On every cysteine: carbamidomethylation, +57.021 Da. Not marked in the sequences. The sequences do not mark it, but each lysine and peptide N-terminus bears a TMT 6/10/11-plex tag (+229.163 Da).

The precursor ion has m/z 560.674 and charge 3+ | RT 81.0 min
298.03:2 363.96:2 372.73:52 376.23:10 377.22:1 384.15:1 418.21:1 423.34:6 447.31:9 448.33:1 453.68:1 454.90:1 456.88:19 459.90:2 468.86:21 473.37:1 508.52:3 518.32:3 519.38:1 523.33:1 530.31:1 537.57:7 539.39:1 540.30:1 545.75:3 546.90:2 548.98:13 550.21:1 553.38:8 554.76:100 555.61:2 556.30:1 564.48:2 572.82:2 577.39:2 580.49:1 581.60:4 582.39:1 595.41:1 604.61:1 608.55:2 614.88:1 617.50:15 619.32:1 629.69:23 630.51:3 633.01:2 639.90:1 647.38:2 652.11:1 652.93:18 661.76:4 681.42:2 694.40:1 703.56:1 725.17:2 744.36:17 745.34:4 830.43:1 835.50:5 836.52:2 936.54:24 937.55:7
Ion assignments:
* 376.23 = y_1
* 447.31 = y_2
* 518.32 = y_3
* 744.36 = y_5
* 372.73 = y_5++
* 423.34 = y_6++
* 553.38 = b_3
* 835.50 = b_6
* 936.54 = b_7
* 468.86 = b_7++
* 617.50 = b_10++
* 652.93 = b_11++
* 572.82 = b_9-H2O++
* 554.76 = parent-H2O+++
* 377.22 = y_1 iso1
* 448.33 = y_2 iso1
* 519.38 = y_3 iso1
* 745.34 = y_5 iso1
* 836.52 = b_6 iso1
* 937.55 = b_7 iso1
Top candidate: PLLPGQTPEAAK
Match probability: 99%
Next best: none found
PTMs: only the fixed ones
Molecular formula: C71[13C]8H132N16[15N]2O21
Matched intensity: 70%
Cleavages seen: 6 of 11
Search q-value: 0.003
Protein match: Protein NDRG2 (NDRG2, Q9UN36)
Protein positions: 14-25
Organism: Homo sapiens
Measured neutral mass: 1679.000 Da
Order taken from the database: P1-L3, P4-Q6, P8-E9

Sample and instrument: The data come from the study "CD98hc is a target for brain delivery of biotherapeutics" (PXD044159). The sample material stems from Homo sapiens. The protein sample was treated with trypsin for digestion. Which instrument and fragmentation? Orbitrap Fusion and CID. Fragments were measured at unit resolution, so match them within 0.5 m/z.